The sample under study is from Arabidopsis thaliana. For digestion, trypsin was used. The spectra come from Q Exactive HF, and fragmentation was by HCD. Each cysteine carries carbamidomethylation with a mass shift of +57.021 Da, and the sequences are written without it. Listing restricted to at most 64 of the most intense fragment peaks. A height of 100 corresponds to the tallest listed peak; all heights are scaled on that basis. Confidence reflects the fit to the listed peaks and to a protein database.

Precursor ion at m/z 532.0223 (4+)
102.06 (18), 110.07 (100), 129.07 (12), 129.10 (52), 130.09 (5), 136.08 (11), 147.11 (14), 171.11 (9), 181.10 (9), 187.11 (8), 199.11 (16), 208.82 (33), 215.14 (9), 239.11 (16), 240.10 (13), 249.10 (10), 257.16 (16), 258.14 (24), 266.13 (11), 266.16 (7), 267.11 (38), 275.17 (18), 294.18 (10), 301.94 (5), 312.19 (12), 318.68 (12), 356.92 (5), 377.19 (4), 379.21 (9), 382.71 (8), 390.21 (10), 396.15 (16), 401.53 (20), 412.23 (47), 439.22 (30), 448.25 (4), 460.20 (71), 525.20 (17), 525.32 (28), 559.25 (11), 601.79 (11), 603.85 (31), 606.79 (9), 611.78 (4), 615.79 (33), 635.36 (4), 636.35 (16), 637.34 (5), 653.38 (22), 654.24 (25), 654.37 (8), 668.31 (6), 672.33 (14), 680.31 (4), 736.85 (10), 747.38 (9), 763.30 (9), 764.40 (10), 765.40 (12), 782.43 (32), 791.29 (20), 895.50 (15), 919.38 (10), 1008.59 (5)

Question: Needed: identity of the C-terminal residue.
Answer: K, that is, lysine.

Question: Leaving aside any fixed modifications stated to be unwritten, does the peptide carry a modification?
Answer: No, none.

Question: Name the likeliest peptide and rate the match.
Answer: HEEEEHKPTLLEQLHQK
Assignment confidence: 0.99

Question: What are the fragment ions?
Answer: [(147.11, "y1"), (275.17, "y2"), (412.23, "y3"), (525.32, "y4"), (653.38, "y5"), (895.50, "y7"), (448.25, "y7++"), (1008.59, "y8"), (603.85, "y10++"), (267.11, "b2"), (396.15, "b3"), (525.20, "b4"), (654.24, "b5"), (791.29, "b6"), (919.38, "b7"), (460.20, "b7++"), (559.25, "b9++"), (615.79, "b10++"), (672.33, "b11++"), (736.85, "b12++"), (129.10, "y1-H2O"), (130.09, "y1-NH3"), (257.16, "y2-H2O"), (258.14, "y2-NH3"), (636.35, "y5-NH3"), (318.68, "y5-NH3++"), (764.40, "y6-H2O"), (765.40, "y6-NH3"), (382.71, "y6-H2O++"), (249.10, "b2-H2O"), (606.79, "b10-H2O++"), (239.11, "a2"), (763.30, "a6"), (171.11, "PT-CO internal"), (181.10, "PT-H2O internal"), (199.11, "PT internal"), (215.14, "TL internal"), (266.13, "HQ internal"), (266.16, "HK internal"), (294.18, "PTL-H2O internal"), (312.19, "PTL internal"), (379.21, "QLH internal"), (102.06, "E immonium"), (110.07, "H immonium")]

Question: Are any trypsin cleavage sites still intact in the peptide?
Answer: No site was missed.

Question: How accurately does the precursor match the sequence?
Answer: Theory gives m/z 532.0223; the error is then +0.1 ppm.